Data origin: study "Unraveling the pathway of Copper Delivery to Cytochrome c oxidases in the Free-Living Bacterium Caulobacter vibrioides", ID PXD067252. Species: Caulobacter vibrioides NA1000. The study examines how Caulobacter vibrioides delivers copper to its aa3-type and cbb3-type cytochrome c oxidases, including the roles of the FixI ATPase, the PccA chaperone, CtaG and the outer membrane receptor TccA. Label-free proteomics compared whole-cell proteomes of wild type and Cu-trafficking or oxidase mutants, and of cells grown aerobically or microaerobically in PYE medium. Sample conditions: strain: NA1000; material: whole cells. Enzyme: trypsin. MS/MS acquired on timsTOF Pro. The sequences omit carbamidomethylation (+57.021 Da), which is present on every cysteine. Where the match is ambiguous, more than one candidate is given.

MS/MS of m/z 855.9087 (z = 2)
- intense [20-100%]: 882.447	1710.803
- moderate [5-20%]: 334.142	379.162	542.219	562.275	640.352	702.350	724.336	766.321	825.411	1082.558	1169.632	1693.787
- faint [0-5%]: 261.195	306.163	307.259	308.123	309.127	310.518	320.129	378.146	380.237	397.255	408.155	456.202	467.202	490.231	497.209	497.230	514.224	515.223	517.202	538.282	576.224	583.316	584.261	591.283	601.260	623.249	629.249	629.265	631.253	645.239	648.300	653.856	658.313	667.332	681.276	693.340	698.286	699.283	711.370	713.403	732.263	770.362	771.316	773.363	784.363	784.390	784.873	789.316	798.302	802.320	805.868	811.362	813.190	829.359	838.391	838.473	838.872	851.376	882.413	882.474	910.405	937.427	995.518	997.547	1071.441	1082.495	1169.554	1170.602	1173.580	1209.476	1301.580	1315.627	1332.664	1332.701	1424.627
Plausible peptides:
  SGYAYSSIGNAGEGHIK [99%]
Modified residues: none
Precursor mass error: +1.1 ppm
Share of listed intensity explained: 53%
Bond coverage: 11 of 16
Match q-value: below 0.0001
Protein: TonB-dependent receptor (CCNA_01047, A0A0H3C715)
Position in protein: 718-734
Observed mass: 1709.803 Da
Residues whose order the peaks leave open: S1-Y3, E13-G14, H15-K17
Annotation: 1710.80 = parent+; 882.45 = y9+; 1082.56 = y11+; 379.16 = b4+; 542.22 = b5+; 702.35 = y14++; 640.35 = y6+; 825.41 = y8+; 380.24 = y3-NH3+; 397.26 = y3+; 1332.66 = y13+; 711.37 = y7+; 583.32 = y5+; 629.25 = b6+; 693.34 = y14-H2O++; 514.22 = a5+; 601.26 = a6+; 698.29 = b7-H2O+; 829.36 = b8+; 811.36 = b8-H2O+; 1315.63 = y13-NH3+; 658.31 = y13-NH3++; 995.52 = y10+; 308.12 = b3+